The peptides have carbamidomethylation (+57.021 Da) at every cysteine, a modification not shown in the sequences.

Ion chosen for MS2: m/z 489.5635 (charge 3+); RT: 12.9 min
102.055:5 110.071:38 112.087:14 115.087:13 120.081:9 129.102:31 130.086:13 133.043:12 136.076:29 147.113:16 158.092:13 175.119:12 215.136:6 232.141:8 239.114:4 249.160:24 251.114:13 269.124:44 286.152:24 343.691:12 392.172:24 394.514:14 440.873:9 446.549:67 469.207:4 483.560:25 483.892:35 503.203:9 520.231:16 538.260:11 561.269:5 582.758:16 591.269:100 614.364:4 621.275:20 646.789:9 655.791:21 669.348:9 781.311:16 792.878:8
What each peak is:
175.119 → y1
232.141 → y2
392.172 → y3
520.231 → y4
621.275 → y5
781.311 → y6
469.207 → y7 2+
591.269 → y9 2+
394.514 → y9 3+
446.549 → y10 3+
286.152 → b2
343.691 → b5 2+
538.260 → b8 2+
646.789 → b10 2+
158.092 → y1-NH3
503.203 → y4-NH3
582.758 → y9-NH3 2+
269.124 → b2-NH3
669.348 → b5-NH3
102.055 → a1
483.560 → p-H2O 3+
483.892 → p-NH3 3+
112.087 → imm. R-NH3
120.081 → imm. F
133.043 → imm. C(cam)
Plausible peptides:
* ERPFRCTQCGR - high
Formula: C58H95N23O18S2; Calculated monoisotopic mass: 1465.6667 Da; Intensity explained: 69%; Protein match: Zinc finger protein 646 (ZNF646, O15015); Location: 1674-1684; Organism: Homo sapiens; Residues the ladder does not order: P3-F4

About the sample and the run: Species sampled: Homo sapiens. Sample details: strain: U2OS; treatment: hydroxyurea; time: 24 h; extract: His10-SUMO-2 conjugate purification (denaturing). Protein digestion was performed with trypsin. The experiment used HCD for fragmentation.